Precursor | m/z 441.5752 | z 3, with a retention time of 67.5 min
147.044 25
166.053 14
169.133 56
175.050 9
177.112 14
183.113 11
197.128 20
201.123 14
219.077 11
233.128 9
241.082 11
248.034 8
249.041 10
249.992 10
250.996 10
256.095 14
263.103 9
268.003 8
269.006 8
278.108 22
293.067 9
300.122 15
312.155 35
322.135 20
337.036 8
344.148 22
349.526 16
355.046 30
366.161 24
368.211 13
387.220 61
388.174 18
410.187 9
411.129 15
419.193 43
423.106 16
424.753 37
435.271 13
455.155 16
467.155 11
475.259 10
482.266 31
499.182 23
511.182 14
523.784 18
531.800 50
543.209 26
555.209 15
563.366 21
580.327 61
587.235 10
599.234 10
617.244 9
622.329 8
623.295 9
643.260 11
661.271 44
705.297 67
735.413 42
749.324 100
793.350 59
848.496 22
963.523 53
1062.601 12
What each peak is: 435.271 -> y3 +FRL; 563.366 -> y4 +K; 735.413 -> y6 +GD; 368.211 -> y6(2+); 848.496 -> y7 +L; 424.753 -> y7(2+); 963.523 -> y8 +D; 482.266 -> y8(2+); 1062.601 -> y9 +V; 531.800 -> y9(2+); 580.327 -> y10(2+) +P; 387.220 -> y10(3+); 233.128 -> a2; 312.155 -> internal PVD
Candidate: YPVDLGDKFRL
Est. probability: 0.99
PTMs: none
Chemical formula: C62H95N15O17
Theoretical neutral mass: 1321.7030 Da
Mass error: +0.6 ppm
Cleavages seen: 7 of 10
From protein: DNA-directed RNA polymerases I, II, and III subunit RPABC3 (POLR2H, P52434)
Residues: 48-58
Residues whose order the peaks leave open: G6-D7, F9-L11

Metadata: Source organism: Homo sapiens. Experimental condition: strain: LP-1; material: cell line MHC class I immunopeptides; extract: 35% acetonitrile C18 elution. The workflow contained no protease digestion step. Run on Q Exactive, fragmented with HCD.